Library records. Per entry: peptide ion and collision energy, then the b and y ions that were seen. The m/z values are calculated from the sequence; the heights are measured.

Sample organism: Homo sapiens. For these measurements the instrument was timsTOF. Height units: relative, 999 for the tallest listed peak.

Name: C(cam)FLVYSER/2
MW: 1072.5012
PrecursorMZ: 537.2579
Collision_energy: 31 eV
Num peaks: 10
304.162 162 y2
308.106 154 b2
391.194 369 y3
421.190 213 b3
520.259 224 b4
554.257 891 y4
653.325 999 y5
683.322 137 b5
766.409 700 y6
913.478 186 y7

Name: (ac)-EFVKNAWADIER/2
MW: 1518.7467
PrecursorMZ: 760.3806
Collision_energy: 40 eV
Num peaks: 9
532.273 534 y4
546.292 344 b4
603.310 999 y5
660.335 321 b5
731.372 63 b6
789.389 299 y6
860.426 321 y7
988.489 436 b8
1102.564 454 y9

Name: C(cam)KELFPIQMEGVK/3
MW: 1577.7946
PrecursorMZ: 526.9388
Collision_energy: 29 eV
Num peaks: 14
303.203 670 y3
388.194 464 b6++
418.175 447 b3
432.245 664 y4
451.244 411 y8++
508.765 411 b8++
531.260 588 b4
563.286 999 y5
574.286 300 b9++
678.328 411 b5
691.344 335 y6
775.381 306 b6
804.428 141 y7
901.481 264 y8

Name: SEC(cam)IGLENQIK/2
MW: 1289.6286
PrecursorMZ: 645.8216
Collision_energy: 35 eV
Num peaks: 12
260.197 360 y2
377.113 240 b3
388.255 240 y3
490.197 255 b4
502.298 584 y4
547.218 205 b5
631.341 480 y5
744.425 450 y6
789.345 110 b7
801.446 999 y7
914.531 45 y8
1074.561 250 y9

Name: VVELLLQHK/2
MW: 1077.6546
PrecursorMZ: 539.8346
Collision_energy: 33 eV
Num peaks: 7
328.187 396 b3
412.230 365 y3
441.271 412 b4
525.314 761 y4
638.398 159 y5
751.482 999 y6
880.525 919 y7

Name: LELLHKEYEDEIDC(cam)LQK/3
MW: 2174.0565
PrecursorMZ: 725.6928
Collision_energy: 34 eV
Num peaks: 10
243.134 601 b2
356.218 559 b3
469.302 203 b4
548.286 449 y4
663.313 677 y5
756.883 517 b12++
853.888 999 y13++
910.430 423 y14++
966.972 728 y15++
1020.467 576 y8

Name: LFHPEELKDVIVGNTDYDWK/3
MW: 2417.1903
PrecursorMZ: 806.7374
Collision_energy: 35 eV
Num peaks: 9
333.192 405 y2
398.219 756 b3
549.249 540 y9++
604.819 999 b10++
739.406 358 b13++
827.357 196 y6
985.997 412 b17++
1079.526 851 y18++
1097.490 297 y9

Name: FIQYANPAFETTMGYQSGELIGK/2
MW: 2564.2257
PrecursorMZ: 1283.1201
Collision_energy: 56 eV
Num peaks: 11
389.218 627 b3
552.282 604 b4
616.366 895 y6
623.319 732 b5
737.362 453 b6
905.452 256 b8
1051.542 488 y10
1052.520 999 b9
1282.610 616 b11
1283.630 534 y12
1513.720 616 y14

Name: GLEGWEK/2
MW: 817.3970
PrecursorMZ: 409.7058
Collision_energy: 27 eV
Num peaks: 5
276.155 169 y2
300.155 774 b3
462.235 506 y3
519.256 324 y4
648.299 999 y5

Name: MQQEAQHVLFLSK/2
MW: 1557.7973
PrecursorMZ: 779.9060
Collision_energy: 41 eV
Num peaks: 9
234.145 999 y2
260.106 482 b2
388.165 624 b3
607.381 321 y5
716.303 642 b6
843.509 375 y7
1042.604 580 y9
1065.515 384 b9
1299.706 464 y11

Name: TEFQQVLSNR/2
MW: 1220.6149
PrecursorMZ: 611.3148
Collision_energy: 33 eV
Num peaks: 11
289.162 406 y2
376.194 400 y3
378.166 430 b3
489.278 242 y4
588.346 381 y5
716.405 999 y6
733.352 291 b6
844.464 139 y7
846.436 369 b7
991.532 260 y8
1120.575 164 y9

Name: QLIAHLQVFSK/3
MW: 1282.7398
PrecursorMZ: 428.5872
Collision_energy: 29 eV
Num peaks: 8
234.145 123 y2
381.213 234 y3
429.745 462 y7++
480.282 413 y4
563.330 999 b5
608.340 592 y5
676.414 265 b6
721.424 166 y6